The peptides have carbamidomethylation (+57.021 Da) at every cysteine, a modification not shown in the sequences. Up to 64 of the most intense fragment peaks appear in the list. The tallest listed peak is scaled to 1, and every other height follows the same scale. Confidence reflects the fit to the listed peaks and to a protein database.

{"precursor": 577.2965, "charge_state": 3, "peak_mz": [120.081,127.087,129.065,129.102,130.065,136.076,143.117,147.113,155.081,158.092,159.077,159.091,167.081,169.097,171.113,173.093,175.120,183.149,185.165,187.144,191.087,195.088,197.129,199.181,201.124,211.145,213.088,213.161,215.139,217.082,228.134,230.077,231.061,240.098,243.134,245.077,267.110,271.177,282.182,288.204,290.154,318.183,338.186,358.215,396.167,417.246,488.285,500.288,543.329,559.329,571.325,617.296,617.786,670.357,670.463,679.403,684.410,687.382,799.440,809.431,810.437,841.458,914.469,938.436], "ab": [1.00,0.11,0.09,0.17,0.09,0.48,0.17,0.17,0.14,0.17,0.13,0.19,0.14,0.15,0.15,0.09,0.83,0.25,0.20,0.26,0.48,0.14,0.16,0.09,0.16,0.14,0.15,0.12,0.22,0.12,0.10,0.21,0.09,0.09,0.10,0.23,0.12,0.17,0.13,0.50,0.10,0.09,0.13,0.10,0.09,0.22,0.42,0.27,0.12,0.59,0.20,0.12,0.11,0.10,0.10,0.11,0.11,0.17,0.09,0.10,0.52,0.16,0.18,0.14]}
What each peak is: 120.081 is F immonium; 158.092 is y1-NH3; 169.097 is b2; 175.120 is y1; 183.149 is PL-CO internal; 211.145 is PL internal; 215.139 is EL-CO internal; 217.082 is DE-CO internal; 231.061 is DD internal; 243.134 is EL internal; 245.077 is DE internal; 271.177 is y2-NH3; 282.182 is b3; 288.204 is y2; 290.154 is FAA internal; 358.215 is PLF internal; 417.246 is y3; 488.285 is y4; 500.288 is b5; 543.329 is a6; 559.329 is y5; 571.325 is b6; 670.357 is y6-NH3; 684.410 is b7; 687.382 is y6; 799.440 is b8; 914.469 is b9
Peptide: APLFAALDDEQAAELR (0.99)
Chemical formula: C76H120N20O26 | Theoretical neutral mass: 1728.8683 Da | Precursor mass error: -0.3 ppm | Explained intensity: 53% | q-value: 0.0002 | From protein: cAMP receptor protein (crp5, A0ABY3Z127) | Residues: 8-23 | Taxon: Streptomyces rimosus | Observed mass: 1728.868 Da

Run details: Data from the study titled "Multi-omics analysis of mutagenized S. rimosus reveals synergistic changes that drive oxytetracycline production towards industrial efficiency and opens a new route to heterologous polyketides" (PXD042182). The material is from Streptomyces rimosus subsp. rimosus. The peptides come from proteins digested with trypsin. Acquisition was done on Q Exactive HF. The software merged each recognised isotope cluster into one peak at charge 1.